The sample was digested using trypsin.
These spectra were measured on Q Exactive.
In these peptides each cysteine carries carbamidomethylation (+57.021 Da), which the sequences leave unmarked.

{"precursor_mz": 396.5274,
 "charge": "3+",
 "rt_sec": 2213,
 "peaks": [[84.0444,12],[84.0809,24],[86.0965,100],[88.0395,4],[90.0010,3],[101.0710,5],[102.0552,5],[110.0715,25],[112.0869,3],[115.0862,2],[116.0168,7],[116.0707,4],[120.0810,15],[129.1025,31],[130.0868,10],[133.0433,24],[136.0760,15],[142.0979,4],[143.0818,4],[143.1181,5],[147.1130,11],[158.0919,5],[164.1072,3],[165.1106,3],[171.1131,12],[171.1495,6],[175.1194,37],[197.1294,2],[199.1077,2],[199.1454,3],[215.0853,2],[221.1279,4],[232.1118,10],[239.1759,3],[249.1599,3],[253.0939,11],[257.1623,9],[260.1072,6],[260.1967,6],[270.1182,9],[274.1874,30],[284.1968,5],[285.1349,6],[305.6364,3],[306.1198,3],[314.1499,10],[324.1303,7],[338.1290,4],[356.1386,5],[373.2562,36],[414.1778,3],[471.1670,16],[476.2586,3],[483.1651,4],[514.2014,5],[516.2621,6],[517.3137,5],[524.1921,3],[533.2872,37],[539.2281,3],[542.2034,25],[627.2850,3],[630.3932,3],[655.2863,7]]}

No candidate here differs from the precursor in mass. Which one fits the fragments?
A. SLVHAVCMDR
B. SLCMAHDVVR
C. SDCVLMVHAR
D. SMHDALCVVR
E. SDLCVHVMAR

The answer is D. Per candidate, the matched b and y ions number 1 for A, 3 for B, 1 for C, 8 for D and 2 for E.

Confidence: 99%
Labelled peaks: 175.12 = y1 | 274.19 = y2 | 373.26 = y3 | 533.29 = y4 | 356.14 = b3 | 471.17 = b4 | 542.20 = b5 | 655.29 = b6 | 158.09 = y1-NH3 | 257.16 = y2-NH3 | 516.26 = y4-NH3 | 338.13 = b3-H2O | 524.19 = b5-H2O | 171.15 = int(VV-CO) | 199.15 = int(VV) | 232.11 = int(CV-CO) | 253.09 = int(HD) | 260.11 = int(CV) | 324.13 = int(HDA) | 86.10 = imm. L/I | 88.04 = imm. D | 110.07 = imm. H | 112.09 = imm. R-NH3 | 133.04 = imm. C(cam)